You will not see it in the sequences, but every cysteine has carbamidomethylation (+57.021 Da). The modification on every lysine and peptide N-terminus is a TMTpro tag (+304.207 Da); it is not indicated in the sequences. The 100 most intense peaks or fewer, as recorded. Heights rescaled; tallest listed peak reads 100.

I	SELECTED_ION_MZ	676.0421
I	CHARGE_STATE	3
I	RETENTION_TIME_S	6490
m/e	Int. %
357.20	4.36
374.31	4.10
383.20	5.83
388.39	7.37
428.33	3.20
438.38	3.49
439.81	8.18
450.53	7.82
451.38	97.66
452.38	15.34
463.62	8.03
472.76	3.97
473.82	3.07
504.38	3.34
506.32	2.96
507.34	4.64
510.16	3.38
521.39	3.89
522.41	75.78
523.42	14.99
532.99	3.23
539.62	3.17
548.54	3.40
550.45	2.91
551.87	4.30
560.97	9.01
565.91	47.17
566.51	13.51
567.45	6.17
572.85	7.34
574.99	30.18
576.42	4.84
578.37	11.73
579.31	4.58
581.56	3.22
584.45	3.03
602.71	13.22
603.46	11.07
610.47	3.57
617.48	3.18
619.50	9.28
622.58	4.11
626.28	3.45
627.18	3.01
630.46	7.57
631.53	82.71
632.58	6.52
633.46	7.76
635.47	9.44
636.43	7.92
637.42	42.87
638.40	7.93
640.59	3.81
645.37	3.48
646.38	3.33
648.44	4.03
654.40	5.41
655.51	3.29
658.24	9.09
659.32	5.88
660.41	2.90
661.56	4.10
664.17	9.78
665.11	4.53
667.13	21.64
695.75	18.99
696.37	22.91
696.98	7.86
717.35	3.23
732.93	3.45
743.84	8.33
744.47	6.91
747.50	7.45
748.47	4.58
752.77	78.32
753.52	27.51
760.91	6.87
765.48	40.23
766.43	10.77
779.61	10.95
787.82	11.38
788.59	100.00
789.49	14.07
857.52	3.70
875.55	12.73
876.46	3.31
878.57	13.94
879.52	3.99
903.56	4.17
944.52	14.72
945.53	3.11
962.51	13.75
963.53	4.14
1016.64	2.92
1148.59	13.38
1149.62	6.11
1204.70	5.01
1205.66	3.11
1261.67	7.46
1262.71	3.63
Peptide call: SADPLSSWLQDAK
Est. probability: 99%
Next best: none found
Modified residues: only the fixed ones
Chemical formula: C78[13C]14H146N18[15N]4O28
Precursor error: +0.8 ppm
Explained intensity: 67%
Measured neutral mass: 2025.104 Da
Specificity: one end was not made by the enzyme
Order taken from the database: S1-D3, P4-S6
Peaks accounted for: 451.38 y1; 522.41 y2; 637.42 y3; 765.48 y4; 878.57 y5; 439.81 y5^2; 532.99 y6^2; 576.42 y7^2; 578.37 b3; 875.55 b6; 962.51 b7; 1148.59 b8; 574.99 b8^2; 1261.67 b9; 631.53 b9^2; 695.75 b10^2; 752.77 b11^2; 788.59 b12^2; 504.38 y2-H2O; 747.50 y4-H2O; 857.52 b6-H2O; 944.52 b7-H2O; 565.91 b8-H2O^2; 743.84 b11-H2O^2; 779.61 b12-H2O^2; 550.45 a3; 452.38 y1 M+1; 523.42 y2 M+1; 579.31 b3 M+1; 638.40 y3 M+1; 766.43 y4 M+1; 876.46 b6 M+1; 879.52 y5 M+1; 945.53 b7-H2O M+1; 963.53 b7 M+1; 1149.62 b8 M+1; 1262.71 b9 M+1

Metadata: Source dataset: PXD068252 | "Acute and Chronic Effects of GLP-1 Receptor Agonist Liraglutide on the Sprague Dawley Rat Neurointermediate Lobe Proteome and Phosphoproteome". Sample organism: Rattus norvegicus. Conditions of this sample: material: neurointermediate lobe of pituitary; strain: Sprague Dawley; fraction: 10. Digestion was done with trypsin. Note that the data were acquired on Orbitrap Fusion Lumos with CID fragmentation. Fragment tolerance: 0.5 m/z.